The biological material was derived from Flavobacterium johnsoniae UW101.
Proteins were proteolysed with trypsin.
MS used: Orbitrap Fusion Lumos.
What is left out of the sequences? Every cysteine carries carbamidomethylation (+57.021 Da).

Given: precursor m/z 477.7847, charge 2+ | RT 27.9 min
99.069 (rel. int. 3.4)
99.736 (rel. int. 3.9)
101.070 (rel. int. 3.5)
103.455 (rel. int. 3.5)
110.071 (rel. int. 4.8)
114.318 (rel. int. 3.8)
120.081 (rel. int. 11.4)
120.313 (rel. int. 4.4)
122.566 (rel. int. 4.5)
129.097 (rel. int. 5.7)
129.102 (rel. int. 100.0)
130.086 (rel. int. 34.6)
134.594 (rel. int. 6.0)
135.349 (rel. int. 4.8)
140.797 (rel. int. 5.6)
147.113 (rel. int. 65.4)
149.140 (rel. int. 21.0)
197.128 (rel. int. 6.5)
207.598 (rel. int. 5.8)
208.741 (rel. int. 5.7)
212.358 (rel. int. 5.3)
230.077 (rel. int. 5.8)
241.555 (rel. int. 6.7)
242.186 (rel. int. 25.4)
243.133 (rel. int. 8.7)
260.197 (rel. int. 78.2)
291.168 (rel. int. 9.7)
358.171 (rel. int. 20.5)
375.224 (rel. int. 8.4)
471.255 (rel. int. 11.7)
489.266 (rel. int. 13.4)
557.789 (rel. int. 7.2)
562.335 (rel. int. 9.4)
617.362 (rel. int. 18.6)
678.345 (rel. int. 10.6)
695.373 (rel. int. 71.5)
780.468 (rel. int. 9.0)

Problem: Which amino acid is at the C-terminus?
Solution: K, lysine.

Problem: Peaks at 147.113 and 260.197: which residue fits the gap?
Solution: The gap comes to 113.084. The residue that fits is leucine or isoleucine (L/I), residue mass 113.084.

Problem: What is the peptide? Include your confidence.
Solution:
1. [-17.0265]-QLLKNDIK (0.99)

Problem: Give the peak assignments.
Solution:
mz,ion
101.070,imm(Q)
129.102,y1-18
130.086,y1-17
147.113,y1
197.128,a2
230.077,internal-ND
242.186,y2-18
260.197,y2
358.171,internal-KND
375.224,y3
471.255,y4-18
489.266,y4
562.335,b5-18
617.362,y5
678.345,b6-17
695.373,b6

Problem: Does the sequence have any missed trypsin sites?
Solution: The chain stayed uncut after K4, which makes 1.